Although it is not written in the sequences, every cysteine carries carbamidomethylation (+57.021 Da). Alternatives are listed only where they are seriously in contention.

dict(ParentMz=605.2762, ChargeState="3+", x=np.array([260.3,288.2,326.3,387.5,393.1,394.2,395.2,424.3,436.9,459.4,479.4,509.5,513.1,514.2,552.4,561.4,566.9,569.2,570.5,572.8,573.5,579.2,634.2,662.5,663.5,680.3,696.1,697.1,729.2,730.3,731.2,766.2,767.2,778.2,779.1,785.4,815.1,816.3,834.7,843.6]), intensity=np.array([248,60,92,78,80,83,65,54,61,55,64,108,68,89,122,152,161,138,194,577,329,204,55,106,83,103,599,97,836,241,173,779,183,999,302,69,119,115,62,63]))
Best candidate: GKAS(ph)PFEEDQNRDLK (98%)
Molecular formula: C73H117N22O30P
Precursor mass error: +1.3 ppm
Share of listed intensity explained: 60%
Bonds covered: 7 of 14
Protein match: Pumilio homolog 2 (PUM2, Q8TB72)
Location: 133-147
Measured neutral mass: 1812.807 Da
Order taken from the database: G1-K2, A3-S4, P5-F6, E8-D9, Q10-D13
Annotated peaks: 778.2 is b13++, 729.2 is b13-H3PO4++, 766.2 is y13-H3PO4++, 696.1 is y11++, 572.8 is precursor-H3PO4+++, 573.5 is y9++, 260.3 is y2, 815.1 is y13++, 509.5 is y8++, 387.5 is y6++, 785.4 is b14-H3PO4++, 834.7 is b14++, 424.3 is b4

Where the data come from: Sampled organism(s): Homo sapiens. Experimental condition: strain: MDA-MB-231; material: cells; extract: avidin pulldown of biotinylated proteins. Digestion protease: trypsin. Recorded on LTQ Orbitrap Velos. The fragment scans are low resolution (about ±0.5 m/z).